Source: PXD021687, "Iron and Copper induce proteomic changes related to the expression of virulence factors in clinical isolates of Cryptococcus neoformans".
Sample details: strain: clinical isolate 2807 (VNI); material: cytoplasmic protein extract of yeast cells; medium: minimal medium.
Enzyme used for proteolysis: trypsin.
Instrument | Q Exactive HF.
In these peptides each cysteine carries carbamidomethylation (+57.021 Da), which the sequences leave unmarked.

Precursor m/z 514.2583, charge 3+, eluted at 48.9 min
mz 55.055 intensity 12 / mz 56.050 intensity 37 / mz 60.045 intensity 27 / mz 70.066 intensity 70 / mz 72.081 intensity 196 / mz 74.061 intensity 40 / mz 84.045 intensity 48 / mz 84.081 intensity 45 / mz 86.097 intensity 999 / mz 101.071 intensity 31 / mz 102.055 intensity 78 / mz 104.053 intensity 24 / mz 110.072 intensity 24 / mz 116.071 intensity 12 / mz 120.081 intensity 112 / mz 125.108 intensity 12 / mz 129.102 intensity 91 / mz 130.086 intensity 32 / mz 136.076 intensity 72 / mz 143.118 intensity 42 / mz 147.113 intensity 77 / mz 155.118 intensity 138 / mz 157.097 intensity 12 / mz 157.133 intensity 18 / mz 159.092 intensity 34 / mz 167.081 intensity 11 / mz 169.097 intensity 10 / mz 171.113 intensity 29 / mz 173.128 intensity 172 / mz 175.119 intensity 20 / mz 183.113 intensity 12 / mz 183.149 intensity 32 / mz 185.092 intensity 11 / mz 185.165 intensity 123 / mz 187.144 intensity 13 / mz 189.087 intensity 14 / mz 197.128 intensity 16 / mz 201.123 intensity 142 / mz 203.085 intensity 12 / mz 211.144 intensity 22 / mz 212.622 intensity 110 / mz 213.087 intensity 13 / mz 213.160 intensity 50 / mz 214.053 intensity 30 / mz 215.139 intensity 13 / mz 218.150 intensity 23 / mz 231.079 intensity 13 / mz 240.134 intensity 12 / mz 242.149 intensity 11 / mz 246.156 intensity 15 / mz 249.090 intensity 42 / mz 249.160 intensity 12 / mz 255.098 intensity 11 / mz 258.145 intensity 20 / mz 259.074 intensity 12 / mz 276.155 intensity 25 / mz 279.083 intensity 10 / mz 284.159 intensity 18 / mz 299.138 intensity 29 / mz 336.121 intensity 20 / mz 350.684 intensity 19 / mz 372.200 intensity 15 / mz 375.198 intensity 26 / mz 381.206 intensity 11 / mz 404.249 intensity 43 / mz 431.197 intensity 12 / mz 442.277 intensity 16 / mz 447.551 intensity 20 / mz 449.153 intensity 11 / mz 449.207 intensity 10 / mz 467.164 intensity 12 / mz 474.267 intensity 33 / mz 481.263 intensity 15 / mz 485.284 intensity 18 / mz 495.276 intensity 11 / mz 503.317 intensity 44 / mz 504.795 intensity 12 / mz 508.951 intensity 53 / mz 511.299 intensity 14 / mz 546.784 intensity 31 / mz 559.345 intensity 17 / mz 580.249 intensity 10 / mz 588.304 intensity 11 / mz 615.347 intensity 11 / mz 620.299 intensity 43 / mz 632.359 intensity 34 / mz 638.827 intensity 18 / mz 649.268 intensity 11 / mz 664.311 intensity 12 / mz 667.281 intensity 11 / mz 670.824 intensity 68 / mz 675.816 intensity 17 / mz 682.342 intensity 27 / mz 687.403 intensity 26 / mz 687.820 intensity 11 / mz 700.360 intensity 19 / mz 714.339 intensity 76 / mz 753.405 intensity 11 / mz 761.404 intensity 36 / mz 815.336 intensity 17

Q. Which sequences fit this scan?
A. LSTM(ox)MSIEEVKEK (0.98)

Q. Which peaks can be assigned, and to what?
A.
y1	147.113
y1 2+	74.061
y2	276.155
y3	404.249
y4	503.317
y5	632.359
y6	761.404
y6 2+	381.206
y8 2+	481.263
y9 2+	546.784
y10 2+	620.299
y11 2+	670.824
y11 3+	447.551
y12 2+	714.339
b2	201.123
b4	449.207
b5	580.249
b6	667.281
y1-H2O	129.102
y1-NH3	130.086
y2-H2O	258.145
y6-H2O 2+	372.200
y10-CH4SO 2+	588.304
y11-CH4SO 2+	638.827
y12-CH4SO 2+	682.342
b2-H2O	183.113
b3-H2O	284.159
b4-H2O	431.197
b6-H2O	649.268
a2	173.128
int(ST)	189.087
int(TM(ox)-H2O)	231.079
int(TM(ox))	249.090
int(M(ox)M)	279.083
int(STM(ox))	336.121
int(STM(ox)M)	467.164
imm S	60.045
imm V	72.081
imm E-H2O	84.045
imm K-NH3	84.081
imm L/I	86.097
imm E	102.055
imm M	104.053